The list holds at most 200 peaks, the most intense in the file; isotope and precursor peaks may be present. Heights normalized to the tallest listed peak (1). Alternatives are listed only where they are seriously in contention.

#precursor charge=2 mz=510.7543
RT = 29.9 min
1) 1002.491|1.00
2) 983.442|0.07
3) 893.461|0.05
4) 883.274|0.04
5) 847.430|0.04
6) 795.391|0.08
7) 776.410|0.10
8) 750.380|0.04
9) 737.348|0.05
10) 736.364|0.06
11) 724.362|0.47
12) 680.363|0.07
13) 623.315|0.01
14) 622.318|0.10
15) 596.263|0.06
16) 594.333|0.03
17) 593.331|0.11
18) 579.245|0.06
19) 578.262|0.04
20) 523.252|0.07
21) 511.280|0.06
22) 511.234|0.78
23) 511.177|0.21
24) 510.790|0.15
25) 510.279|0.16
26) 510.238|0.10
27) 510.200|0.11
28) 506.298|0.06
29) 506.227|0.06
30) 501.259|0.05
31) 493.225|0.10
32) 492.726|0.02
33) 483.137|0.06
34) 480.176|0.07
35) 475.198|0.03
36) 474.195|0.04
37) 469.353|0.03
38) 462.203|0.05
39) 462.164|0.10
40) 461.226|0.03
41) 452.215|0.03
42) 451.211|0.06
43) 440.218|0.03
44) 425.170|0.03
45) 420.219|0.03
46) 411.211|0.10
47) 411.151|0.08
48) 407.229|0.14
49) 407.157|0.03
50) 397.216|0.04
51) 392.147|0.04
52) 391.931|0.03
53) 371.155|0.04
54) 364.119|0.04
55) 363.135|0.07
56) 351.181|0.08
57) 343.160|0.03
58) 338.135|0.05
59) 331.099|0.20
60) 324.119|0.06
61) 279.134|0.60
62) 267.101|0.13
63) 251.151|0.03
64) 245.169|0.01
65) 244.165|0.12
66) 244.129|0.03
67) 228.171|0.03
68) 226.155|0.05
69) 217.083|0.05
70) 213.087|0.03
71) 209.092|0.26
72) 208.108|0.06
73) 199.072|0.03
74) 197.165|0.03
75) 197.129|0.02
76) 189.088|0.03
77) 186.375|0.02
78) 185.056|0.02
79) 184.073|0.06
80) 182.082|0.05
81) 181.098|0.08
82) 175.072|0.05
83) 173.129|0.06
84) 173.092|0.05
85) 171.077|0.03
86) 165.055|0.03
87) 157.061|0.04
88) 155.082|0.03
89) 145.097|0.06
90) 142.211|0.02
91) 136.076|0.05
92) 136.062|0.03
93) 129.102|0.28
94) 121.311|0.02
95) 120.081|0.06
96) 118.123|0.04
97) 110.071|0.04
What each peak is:
m/z 182.08: y1
m/z 279.13: y2
m/z 407.23: y3
m/z 506.30: y4
m/z 593.33: y5
m/z 680.36: y6
m/z 795.39: y7
m/z 420.22: b8++
m/z 208.11: b2-H2O
m/z 209.09: b2-NH3
m/z 324.12: b3-NH3
m/z 411.15: b4-NH3
m/z 596.26: b6-H2O
m/z 724.36: b7-H2O
m/z 411.21: b8-H2O++
m/z 136.08: imm Y
m/z 594.33: y5 isotope
Interpretation: QPDSSVKPY, confident, 99%
Calculated mass: 1019.4924 Da | Precursor mass error: +1.6 ppm | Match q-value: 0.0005 | Protein: Fibrinogen beta chain (FGB, P02675)

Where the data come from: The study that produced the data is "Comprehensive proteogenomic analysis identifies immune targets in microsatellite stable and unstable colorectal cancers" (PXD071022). Taxonomy: Homo sapiens. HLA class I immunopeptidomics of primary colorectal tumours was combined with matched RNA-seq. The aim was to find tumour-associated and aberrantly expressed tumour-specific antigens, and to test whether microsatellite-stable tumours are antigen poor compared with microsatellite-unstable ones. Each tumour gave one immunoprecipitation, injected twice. Sample conditions: material: primary tumor tissue (sigmoid colon); clinical group: colon adenocarcinoma; extract: HLA class I peptides (W6/32 immunoprecipitation). These are peptides measured without any protease digest. Note that the instrument was Orbitrap Ascend.